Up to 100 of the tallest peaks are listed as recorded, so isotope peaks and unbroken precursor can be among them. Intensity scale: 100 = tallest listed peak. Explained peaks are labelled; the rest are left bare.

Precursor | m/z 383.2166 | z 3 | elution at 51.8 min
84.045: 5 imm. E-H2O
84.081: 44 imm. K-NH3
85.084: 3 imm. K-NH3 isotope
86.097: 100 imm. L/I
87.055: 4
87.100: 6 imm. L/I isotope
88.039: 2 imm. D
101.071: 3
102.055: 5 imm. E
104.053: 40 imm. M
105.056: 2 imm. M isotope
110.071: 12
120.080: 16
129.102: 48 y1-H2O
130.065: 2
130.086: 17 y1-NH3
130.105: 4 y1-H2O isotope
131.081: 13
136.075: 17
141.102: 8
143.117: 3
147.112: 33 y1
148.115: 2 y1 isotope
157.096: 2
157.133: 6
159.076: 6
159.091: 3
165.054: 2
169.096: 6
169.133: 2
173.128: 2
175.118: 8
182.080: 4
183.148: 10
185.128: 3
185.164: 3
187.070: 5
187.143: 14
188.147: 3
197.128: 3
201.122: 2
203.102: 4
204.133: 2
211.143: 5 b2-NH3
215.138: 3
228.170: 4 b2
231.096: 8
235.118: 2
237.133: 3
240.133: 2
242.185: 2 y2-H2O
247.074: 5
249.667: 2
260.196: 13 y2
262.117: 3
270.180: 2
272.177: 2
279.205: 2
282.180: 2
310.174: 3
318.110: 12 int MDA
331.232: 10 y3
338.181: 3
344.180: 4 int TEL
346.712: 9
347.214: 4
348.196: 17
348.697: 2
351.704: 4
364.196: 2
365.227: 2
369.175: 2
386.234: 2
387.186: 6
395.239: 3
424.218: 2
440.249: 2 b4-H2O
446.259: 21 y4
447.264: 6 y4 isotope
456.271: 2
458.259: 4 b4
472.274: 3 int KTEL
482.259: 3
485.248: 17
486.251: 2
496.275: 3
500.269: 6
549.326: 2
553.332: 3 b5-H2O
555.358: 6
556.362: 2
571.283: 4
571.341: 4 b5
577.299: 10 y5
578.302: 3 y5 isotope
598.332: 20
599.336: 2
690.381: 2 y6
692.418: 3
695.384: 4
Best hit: VKTELMDAIK
Confidence in the match: 0.99
Alternative assignments: -
Elemental formula: C50H90N12O16S; Calculated monoisotopic mass: 1146.6318 Da; Precursor error: -3.4 ppm; Intensity explained: 55%; Bonds covered: 7 of 9; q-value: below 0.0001; Protein: 26S proteasome non-ATPase regulatory subunit 6 (PSMD6, A0A671UKP9)

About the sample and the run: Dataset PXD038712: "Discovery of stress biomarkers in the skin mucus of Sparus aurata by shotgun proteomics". This sample is of Sparus aurata origin. Conditions of this sample: material: skin mucus; treatment: hypoxia. The digestion used trypsin. Analysis was carried out on Q Exactive.